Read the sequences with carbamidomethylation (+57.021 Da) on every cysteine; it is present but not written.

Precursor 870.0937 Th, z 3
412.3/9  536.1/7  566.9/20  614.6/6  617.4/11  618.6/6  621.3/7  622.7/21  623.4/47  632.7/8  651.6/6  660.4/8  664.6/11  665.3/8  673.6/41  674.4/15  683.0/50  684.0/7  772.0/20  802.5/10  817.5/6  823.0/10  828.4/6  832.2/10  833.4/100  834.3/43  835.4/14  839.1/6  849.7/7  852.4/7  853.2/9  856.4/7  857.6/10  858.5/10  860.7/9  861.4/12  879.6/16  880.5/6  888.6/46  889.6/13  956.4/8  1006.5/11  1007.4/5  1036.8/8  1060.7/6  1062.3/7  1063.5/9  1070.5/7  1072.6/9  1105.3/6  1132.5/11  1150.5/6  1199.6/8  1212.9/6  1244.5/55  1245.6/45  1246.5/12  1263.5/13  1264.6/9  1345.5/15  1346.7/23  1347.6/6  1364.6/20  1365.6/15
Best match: LAALHEDQGAGSITPSNIPAEAGCTK [probable]
PTMs: only the fixed ones; Theoretical neutral mass: 2607.2599 Da; Precursor mass error: -0.2 ppm; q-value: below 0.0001; Taxon: Magallana gigas
Explained peaks: [(536.1, "y5"), (665.3, "y6"), (833.4, "y8"), (1244.5, "y12"), (622.7, "y12^2"), (1345.5, "y13"), (673.6, "y13^2"), (1006.5, "b10"), (1150.5, "b12"), (1263.5, "b13"), (632.7, "b13^2"), (1364.6, "b14"), (683.0, "b14^2"), (832.2, "b17^2"), (888.6, "b18^2"), (1036.8, "b21^2"), (1072.6, "b22^2"), (828.4, "y17-H2O^2"), (861.4, "b8-NH3"), (1132.5, "b12-H2O"), (623.4, "b13-H2O^2"), (823.0, "b17-H2O^2"), (879.6, "b18-H2O^2"), (1063.5, "b11 or b22-H2O^2"), (834.3, "y8+i"), (1007.4, "b10+i"), (1245.6, "y12+i"), (1264.6, "b13+i"), (1365.6, "b14+i")]

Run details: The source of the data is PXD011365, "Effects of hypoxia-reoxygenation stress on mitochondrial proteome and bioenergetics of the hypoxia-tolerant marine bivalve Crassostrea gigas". Origin (species): Magallana gigas. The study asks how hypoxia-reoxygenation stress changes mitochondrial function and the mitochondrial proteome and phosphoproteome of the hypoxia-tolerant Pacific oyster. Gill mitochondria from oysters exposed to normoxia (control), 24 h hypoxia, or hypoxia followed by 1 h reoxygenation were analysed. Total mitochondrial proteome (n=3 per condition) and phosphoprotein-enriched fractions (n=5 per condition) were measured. Sample details: material: gill mitochondria; extract: phosphoprotein-enriched mitochondrial proteins. Digestion enzyme: trypsin. Fragment m/z values are accurate only to about 0.5.